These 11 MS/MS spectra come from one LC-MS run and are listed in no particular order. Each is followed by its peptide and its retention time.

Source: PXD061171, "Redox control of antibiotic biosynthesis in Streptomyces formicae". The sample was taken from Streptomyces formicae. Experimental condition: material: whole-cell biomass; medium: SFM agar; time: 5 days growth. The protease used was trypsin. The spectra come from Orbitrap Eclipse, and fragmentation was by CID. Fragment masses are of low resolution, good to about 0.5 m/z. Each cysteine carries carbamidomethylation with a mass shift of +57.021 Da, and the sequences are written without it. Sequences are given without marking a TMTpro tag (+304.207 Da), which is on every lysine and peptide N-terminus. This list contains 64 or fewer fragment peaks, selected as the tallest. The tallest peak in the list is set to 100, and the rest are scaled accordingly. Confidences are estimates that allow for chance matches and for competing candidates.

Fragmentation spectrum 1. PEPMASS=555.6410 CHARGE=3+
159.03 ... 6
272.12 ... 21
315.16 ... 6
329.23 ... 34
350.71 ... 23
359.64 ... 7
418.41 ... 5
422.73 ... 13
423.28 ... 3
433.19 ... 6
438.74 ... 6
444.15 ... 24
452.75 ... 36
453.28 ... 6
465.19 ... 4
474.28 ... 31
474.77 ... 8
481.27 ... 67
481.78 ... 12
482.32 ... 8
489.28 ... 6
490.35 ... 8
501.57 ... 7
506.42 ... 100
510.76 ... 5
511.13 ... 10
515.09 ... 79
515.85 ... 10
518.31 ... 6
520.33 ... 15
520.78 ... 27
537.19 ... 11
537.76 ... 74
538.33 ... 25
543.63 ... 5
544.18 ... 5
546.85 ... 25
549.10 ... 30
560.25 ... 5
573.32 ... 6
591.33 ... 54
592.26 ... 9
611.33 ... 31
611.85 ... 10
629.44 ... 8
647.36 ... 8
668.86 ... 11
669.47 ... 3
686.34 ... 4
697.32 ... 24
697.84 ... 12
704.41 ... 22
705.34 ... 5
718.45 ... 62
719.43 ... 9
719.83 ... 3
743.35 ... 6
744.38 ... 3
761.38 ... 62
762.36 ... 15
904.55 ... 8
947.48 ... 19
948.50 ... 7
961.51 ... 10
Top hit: LAASAWGLFDGPR (prob. 0.99)
Assignments: 272.12 (y2), 329.23 (y3), 444.15 (y4), 591.33 (y5), 704.41 (y6), 761.38 (y7), 947.48 (y8), 474.28 (y8^2), 418.41 (b1), 489.28 (b2), 560.25 (b3), 647.36 (b4), 718.45 (b5), 904.55 (b6), 452.75 (b6^2), 961.51 (b7), 481.27 (b7^2), 537.76 (b8^2), 611.33 (b9^2), 668.86 (b10^2), 697.32 (b11^2), 573.32 (y5-H2O), 686.34 (y6-H2O), 743.35 (y7-H2O), 629.44 (b4-H2O), 159.03 (imm. W), 592.26 (y5 13C), 705.34 (y6 13C), 719.43 (b5 13C), 762.36 (y7 13C), 948.50 (y8 13C)
tR = 93.3 min

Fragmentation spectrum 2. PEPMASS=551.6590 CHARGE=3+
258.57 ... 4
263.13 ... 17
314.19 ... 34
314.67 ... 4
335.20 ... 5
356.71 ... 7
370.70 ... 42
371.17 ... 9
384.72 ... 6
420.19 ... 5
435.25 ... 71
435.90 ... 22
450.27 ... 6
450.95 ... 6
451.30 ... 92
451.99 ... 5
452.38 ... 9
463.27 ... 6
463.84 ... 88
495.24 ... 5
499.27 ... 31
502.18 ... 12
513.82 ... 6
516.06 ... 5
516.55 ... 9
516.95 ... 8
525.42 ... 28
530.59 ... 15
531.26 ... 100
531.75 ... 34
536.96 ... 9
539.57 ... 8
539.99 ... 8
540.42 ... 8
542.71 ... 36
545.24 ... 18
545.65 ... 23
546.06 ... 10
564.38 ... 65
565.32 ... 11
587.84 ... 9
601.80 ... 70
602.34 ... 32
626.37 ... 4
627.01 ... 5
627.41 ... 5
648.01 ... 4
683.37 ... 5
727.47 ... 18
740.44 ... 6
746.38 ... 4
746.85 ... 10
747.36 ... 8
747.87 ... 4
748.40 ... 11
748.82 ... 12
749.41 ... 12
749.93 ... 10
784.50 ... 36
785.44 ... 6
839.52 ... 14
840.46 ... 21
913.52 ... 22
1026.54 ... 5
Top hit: GHQLEGYLK (prob. 0.99)
Assignments: 451.30 (y1), 564.38 (y2), 727.47 (y3), 784.50 (y4), 913.52 (y5), 1026.54 (y6), 513.82 (y6^2), 499.27 (b2), 627.41 (b3), 314.19 (b3^2), 740.44 (b4), 370.70 (b4^2), 435.25 (b5^2), 463.84 (b6^2), 545.24 (b7^2), 601.80 (b8^2), 565.32 (y2 13C), 785.44 (y4 13C)
tR = 59.4 min

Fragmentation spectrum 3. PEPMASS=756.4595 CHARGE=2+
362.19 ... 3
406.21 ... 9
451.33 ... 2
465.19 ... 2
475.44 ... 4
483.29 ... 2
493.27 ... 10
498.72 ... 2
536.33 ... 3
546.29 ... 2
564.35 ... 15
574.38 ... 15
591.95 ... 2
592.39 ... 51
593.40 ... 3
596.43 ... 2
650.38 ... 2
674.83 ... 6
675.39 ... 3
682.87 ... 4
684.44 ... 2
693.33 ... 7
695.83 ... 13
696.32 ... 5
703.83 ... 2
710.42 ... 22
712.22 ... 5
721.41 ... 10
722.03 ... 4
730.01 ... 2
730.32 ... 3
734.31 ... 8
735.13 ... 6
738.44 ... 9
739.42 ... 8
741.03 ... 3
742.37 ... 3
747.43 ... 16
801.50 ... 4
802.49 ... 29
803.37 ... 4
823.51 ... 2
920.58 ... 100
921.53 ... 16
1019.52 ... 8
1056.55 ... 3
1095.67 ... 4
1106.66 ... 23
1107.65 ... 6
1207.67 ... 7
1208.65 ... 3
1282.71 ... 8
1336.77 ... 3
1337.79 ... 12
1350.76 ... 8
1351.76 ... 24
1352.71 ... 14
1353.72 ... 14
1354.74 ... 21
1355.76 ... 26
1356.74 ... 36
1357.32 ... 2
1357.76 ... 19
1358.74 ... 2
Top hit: TSVPLPPVLER (prob. 0.99)
Assignments: 710.42 (y6), 823.51 (y7), 920.58 (y8), 1019.52 (y9), 1106.66 (y10), 406.21 (b1), 493.27 (b2), 592.39 (b3), 802.49 (b5), 1095.67 (b8), 1337.79 (b10), 693.33 (y6-NH3), 574.38 (b3-H2O), 465.19 (a2), 564.35 (a3), 747.43 (parent-H2O^2), 593.40 (b3 13C), 803.37 (b5 13C), 921.53 (y8 13C), 1107.65 (y10 13C)
tR = 80.4 min

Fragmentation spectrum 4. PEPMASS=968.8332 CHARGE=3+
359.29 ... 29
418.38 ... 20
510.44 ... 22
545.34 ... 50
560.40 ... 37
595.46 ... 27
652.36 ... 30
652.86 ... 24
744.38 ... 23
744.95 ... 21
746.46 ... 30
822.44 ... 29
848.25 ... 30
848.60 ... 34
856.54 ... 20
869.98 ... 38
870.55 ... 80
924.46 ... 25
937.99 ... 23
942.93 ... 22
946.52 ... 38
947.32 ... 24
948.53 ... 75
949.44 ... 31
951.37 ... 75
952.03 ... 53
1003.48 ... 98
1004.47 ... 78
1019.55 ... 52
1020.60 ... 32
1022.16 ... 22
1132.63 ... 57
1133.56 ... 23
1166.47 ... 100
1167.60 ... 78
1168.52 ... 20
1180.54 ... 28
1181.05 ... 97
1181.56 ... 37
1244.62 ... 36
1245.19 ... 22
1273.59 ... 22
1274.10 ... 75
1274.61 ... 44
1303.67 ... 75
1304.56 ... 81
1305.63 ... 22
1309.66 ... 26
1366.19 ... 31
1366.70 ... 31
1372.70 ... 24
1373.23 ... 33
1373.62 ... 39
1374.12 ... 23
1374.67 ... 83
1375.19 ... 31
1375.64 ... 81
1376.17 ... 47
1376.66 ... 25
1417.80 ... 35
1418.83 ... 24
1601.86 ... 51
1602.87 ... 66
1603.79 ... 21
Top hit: LAAWSDAIGLDLAHYGTQGDADAIR (prob. 0.99)
Assignments: 359.29 (y3), 545.34 (y5), 946.52 (y9), 1003.48 (y10), 1166.47 (y11), 1303.67 (y12), 652.36 (y12^2), 1374.67 (y13), 744.38 (y14^2), 1602.87 (y15), 418.38 (b1), 560.40 (b3), 746.46 (b4), 948.53 (b6), 1019.55 (b7), 510.44 (b7^2), 1132.63 (b8), 595.46 (b9^2), 1417.80 (b11), 1601.86 (b13), 869.98 (b14^2), 951.37 (b15^2), 1181.05 (b20^2), 1274.10 (b22^2), 947.32 (y9 13C), 949.44 (b6 13C), 1004.47 (y10 13C), 1020.60 (b7 13C), 1133.56 (b8 13C), 1167.60 (y11 13C), 1418.83 (b11 13C), 1603.79 (y15 13C)
tR = 98.0 min

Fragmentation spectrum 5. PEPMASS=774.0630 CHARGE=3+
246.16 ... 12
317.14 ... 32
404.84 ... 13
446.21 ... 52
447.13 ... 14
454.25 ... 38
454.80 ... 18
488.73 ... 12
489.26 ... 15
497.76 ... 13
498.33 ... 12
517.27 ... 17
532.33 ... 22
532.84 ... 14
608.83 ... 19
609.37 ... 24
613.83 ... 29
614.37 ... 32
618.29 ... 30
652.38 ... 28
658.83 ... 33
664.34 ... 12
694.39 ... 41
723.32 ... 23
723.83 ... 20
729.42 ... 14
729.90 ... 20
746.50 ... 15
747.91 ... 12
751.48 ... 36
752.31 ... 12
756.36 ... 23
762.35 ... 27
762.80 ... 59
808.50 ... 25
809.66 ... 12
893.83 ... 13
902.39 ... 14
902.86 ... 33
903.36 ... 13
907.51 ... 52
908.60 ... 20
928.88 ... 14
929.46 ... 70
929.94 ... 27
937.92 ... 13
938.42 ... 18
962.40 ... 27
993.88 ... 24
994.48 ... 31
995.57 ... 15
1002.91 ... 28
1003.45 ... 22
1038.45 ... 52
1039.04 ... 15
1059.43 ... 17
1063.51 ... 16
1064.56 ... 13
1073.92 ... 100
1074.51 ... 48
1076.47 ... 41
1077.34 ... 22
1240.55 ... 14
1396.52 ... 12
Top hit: ALYVGVSSYNSEQTAEAAR (prob. 0.99)
Assignments: 246.16 (y2), 317.14 (y3), 446.21 (y4), 517.27 (y5), 618.29 (y6), 746.50 (y7), 962.40 (y9), 1076.47 (y10), 489.26 (b2), 652.38 (b3), 751.48 (b4), 808.50 (b5), 907.51 (b6), 454.25 (b6^2), 994.48 (b7), 723.32 (b11^2), 902.86 (b14^2), 938.42 (b15^2), 1038.45 (b17^2), 1073.92 (b18^2), 1059.43 (y10-NH3), 747.91 (y14-H2O^2), 1063.51 (b8-H2O), 613.83 (b9-H2O^2), 447.13 (y4 13C), 752.31 (b4 13C), 809.66 (b5 13C), 908.60 (b6 13C), 995.57 (b7 13C), 1064.56 (b8-H2O 13C), 1077.34 (y10 13C)
tR = 66.1 min

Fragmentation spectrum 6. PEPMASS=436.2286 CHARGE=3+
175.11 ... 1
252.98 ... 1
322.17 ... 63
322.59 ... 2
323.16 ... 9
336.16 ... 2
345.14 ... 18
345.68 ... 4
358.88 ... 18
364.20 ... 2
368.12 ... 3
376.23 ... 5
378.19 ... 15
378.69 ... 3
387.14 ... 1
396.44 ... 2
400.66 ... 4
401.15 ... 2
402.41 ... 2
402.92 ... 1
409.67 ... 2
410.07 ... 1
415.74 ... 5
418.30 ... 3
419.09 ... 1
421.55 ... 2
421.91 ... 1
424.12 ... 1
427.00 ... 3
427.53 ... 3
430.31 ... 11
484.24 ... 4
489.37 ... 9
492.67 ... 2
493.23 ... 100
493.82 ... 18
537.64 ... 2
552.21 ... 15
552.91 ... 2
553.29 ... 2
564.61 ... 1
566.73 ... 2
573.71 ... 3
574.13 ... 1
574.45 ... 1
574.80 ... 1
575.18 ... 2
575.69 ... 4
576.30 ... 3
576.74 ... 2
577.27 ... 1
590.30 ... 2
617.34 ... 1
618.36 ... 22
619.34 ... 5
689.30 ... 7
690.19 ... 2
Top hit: ALEHDDFR (prob. 0.99)
Assignments: 322.17 (y2), 552.21 (y4), 689.30 (y5), 345.14 (y5^2), 409.67 (y6^2), 376.23 (b1), 489.37 (b2), 618.36 (b3), 378.19 (b4^2), 493.23 (b6^2), 566.73 (b7^2), 430.31 (parent-H2O^3), 619.34 (b3 13C), 690.19 (y5 13C)
tR = 46.6 min

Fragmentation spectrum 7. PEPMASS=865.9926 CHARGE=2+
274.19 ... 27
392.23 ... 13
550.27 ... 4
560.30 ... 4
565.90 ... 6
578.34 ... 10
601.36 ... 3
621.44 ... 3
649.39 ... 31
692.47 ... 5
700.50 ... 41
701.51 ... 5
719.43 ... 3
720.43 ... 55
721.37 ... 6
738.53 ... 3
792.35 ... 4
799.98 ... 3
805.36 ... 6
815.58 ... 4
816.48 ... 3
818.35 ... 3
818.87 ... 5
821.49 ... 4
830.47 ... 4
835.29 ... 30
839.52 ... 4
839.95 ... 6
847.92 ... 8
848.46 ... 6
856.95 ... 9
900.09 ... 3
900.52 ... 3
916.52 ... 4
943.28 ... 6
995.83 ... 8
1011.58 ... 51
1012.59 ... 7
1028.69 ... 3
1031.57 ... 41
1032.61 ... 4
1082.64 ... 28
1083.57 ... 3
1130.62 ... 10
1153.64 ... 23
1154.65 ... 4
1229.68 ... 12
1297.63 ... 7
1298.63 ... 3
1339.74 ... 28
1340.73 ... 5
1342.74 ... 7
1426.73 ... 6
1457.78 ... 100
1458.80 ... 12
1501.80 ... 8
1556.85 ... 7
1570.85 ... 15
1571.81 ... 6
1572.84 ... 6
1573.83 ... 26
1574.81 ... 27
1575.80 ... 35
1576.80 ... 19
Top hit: SWAAPVDVVLDVR (prob. 0.99)
Assignments: 274.19 (y2), 601.36 (y5), 700.50 (y6), 815.58 (y7), 1011.58 (y9), 1082.64 (y10), 1153.64 (y11), 1339.74 (y12), 392.23 (b1), 578.34 (b2), 649.39 (b3), 720.43 (b4), 916.52 (b6), 1031.57 (b7), 1130.62 (b8), 1229.68 (b9), 1342.74 (b10), 1457.78 (b11), 1556.85 (b12), 560.30 (b2-H2O), 550.27 (a2), 621.44 (a3), 692.47 (a4), 856.95 (parent-H2O^2), 701.51 (y6 13C), 721.37 (b4 13C), 1012.59 (y9 13C), 1032.61 (b7 13C), 1083.57 (y10 13C), 1154.65 (y11 13C), 1340.73 (y12 13C), 1458.80 (b11 13C)
tR = 95.0 min

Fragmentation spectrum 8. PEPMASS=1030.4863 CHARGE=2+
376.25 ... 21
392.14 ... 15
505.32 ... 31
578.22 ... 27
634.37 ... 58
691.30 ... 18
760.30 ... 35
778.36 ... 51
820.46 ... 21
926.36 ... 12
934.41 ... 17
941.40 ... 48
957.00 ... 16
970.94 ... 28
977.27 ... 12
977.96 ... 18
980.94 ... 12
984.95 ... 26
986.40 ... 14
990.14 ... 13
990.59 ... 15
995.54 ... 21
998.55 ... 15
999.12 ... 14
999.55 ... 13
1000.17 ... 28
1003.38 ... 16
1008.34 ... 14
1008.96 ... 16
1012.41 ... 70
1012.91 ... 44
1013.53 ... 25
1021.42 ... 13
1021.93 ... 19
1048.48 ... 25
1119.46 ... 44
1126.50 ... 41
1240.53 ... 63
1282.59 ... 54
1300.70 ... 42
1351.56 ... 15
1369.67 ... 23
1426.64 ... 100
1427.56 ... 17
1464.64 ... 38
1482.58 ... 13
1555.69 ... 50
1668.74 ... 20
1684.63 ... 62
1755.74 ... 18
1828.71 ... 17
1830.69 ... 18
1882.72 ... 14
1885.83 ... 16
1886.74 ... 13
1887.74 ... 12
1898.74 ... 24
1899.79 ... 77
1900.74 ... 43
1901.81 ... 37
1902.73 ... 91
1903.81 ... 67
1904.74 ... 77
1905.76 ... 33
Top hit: AEEWNNAYSLWCGR (prob. 0.99)
Assignments: 392.14 (y3), 578.22 (y4), 691.30 (y5), 778.36 (y6), 941.40 (y7), 1012.41 (y8), 1126.50 (y9), 1240.53 (y10), 1426.64 (y11), 1555.69 (y12), 1684.63 (y13), 376.25 (b1), 505.32 (b2), 634.37 (b3), 820.46 (b4), 934.41 (b5), 1048.48 (b6), 1119.46 (b7), 1282.59 (b8), 1369.67 (b9), 1482.58 (b10), 1668.74 (b11), 1828.71 (b12), 1885.83 (b13), 760.30 (y6-H2O), 1351.56 (b9-H2O), 1464.64 (b10-H2O), 1021.42 (parent-H2O^2), 1427.56 (y11 13C), 1886.74 (b13 13C)
tR = 81.6 min

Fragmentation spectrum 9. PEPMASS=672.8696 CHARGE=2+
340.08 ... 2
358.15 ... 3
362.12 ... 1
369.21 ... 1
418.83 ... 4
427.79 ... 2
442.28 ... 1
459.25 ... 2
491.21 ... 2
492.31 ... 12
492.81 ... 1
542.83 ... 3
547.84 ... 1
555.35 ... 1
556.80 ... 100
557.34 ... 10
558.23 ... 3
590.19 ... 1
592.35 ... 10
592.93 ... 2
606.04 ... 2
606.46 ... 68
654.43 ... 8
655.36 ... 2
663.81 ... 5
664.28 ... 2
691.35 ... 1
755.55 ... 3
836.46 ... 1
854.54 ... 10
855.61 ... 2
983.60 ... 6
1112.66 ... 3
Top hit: HLVTVEEVD (prob. 0.99)
Assignments: 362.12 (y3), 491.21 (y4), 654.43 (b3), 755.55 (b4), 854.54 (b5), 983.60 (b6), 492.31 (b6^2), 1112.66 (b7), 556.80 (b7^2), 606.46 (b8^2), 418.83 (b5-H2O^2), 663.81 (parent-H2O^2), 655.36 (b3 13C), 855.61 (b5 13C)
tR = 60.9 min

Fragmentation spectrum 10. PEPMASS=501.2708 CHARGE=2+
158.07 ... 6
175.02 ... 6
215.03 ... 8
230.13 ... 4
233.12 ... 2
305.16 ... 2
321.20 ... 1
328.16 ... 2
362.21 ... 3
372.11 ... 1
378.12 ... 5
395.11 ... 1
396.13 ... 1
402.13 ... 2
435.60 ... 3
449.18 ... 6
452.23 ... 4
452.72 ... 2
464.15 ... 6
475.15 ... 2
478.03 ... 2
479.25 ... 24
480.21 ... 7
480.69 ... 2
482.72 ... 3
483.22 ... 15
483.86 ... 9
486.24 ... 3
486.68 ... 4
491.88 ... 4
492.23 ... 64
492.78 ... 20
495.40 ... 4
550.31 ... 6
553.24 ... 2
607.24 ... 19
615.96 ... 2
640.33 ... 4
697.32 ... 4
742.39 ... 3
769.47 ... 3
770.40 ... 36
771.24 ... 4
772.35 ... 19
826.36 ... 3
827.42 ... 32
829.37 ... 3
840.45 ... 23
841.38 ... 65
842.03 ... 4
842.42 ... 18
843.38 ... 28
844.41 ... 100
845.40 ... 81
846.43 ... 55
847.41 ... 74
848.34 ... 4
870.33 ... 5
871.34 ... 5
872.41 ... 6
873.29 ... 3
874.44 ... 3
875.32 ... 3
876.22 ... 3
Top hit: GSTGYGR (prob. 0.99)
Assignments: 175.02 (y1), 395.11 (y3), 452.23 (y4), 553.24 (y5), 640.33 (y6), 362.21 (b1), 449.18 (b2), 550.31 (b3), 607.24 (b4), 770.40 (b5), 827.42 (b6), 158.07 (y1-NH3), 215.03 (y2-NH3), 378.12 (y3-NH3), 742.39 (a5), 492.23 (parent-H2O^2), 771.24 (b5 13C)
tR = 29.9 min

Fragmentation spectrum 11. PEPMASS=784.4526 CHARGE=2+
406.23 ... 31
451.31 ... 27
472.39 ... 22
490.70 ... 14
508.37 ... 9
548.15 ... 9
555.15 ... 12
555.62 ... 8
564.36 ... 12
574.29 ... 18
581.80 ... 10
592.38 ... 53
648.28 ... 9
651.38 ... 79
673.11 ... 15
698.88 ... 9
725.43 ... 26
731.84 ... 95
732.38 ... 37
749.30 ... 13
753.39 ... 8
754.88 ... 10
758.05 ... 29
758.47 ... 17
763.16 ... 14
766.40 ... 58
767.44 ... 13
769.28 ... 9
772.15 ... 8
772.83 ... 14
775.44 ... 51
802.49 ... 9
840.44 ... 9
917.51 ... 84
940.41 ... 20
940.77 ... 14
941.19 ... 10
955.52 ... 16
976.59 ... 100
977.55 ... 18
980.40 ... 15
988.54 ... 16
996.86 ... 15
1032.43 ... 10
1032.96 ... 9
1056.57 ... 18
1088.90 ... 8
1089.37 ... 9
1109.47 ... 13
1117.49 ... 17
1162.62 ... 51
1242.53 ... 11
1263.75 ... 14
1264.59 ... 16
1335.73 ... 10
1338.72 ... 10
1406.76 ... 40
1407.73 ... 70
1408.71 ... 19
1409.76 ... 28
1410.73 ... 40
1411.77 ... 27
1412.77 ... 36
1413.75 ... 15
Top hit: TWPLDAEK (prob. 0.99)
Assignments: 451.31 (y1), 651.38 (y3), 766.40 (y4), 976.59 (y6), 1162.62 (y7), 581.80 (y7^2), 406.23 (b1), 592.38 (b2), 802.49 (b4), 917.51 (b5), 988.54 (b6), 1117.49 (b7), 574.29 (b2-H2O), 564.36 (a2), 775.44 (parent-H2O^2), 767.44 (y4 13C), 977.55 (y6 13C)
tR = 74.8 min